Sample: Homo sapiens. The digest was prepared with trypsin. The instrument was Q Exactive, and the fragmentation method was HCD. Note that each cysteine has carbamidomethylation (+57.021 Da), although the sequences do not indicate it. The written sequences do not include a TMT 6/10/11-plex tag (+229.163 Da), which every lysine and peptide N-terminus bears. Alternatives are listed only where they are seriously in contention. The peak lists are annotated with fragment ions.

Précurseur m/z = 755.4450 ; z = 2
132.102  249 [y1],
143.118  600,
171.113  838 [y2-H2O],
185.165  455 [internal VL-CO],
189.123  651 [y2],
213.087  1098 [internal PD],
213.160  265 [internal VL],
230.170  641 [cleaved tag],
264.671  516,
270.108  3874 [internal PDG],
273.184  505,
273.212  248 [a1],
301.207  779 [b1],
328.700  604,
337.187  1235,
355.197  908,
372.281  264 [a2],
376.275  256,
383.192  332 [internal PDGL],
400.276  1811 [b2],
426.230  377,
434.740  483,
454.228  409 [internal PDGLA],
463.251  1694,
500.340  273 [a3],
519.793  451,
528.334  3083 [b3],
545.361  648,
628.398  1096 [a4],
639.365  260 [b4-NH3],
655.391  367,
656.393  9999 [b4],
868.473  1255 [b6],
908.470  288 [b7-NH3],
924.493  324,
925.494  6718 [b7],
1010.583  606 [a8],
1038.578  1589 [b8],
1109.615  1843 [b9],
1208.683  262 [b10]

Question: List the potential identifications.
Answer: AVQQPDGLAVLGI
Estimated probability: 99%
Runners-up: none close

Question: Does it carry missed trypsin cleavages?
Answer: No.